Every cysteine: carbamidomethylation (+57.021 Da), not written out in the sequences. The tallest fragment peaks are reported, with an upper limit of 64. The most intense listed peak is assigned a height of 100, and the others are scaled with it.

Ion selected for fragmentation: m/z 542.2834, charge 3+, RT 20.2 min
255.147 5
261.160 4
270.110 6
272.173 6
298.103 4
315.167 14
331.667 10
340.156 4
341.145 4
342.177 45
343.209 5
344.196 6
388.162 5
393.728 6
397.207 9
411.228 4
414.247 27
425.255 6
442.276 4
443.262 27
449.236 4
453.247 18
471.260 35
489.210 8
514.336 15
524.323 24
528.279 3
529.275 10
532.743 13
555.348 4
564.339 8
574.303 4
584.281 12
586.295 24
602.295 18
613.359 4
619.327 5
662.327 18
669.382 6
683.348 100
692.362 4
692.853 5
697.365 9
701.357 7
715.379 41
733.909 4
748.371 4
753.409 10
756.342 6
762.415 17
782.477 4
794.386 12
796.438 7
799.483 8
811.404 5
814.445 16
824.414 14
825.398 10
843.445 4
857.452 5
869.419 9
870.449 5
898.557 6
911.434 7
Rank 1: SYHTLLVQPGDAAPR
Est. probability: 0.90
Precursor mass error: -5.2 ppm
Bonds covered: 11 of 14
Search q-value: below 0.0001
Protein: Polyketide synthase (MXAN_4527, Q1D3S8)
Protein positions: 2298-2312
Protein's organism: Myxococcus xanthus
Precursor neutral mass: 1623.828 Da
Residues the ladder does not order: S1-H3, P14-R15
Annotated peaks: y2-NH3 at 255.147; internal PGD at 270.110; y2 at 272.173; internal PGDA at 341.145; y7^2 at 342.177; y3 at 343.209; b3 at 388.162; y8-H2O^2 at 397.207; y4 at 414.247; b4 at 489.210; y5 at 529.275; a5 at 574.303; b5-H2O at 584.281; y6 at 586.295; b5 at 602.295; y7 at 683.348; b6-H2O at 697.365; b6 at 715.379; y8-NH3 at 794.386; b7-H2O at 796.438; y8 at 811.404; b7 at 814.445

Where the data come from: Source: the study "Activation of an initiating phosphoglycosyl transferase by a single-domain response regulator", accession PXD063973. This one is from Myxococcus xanthus DK 1622. Experimental condition: strain: DK1622 background; material: cells. Peptides were produced with trypsin as the protease. Instrument: Orbitrap Exploris 480; fragmentation: HCD.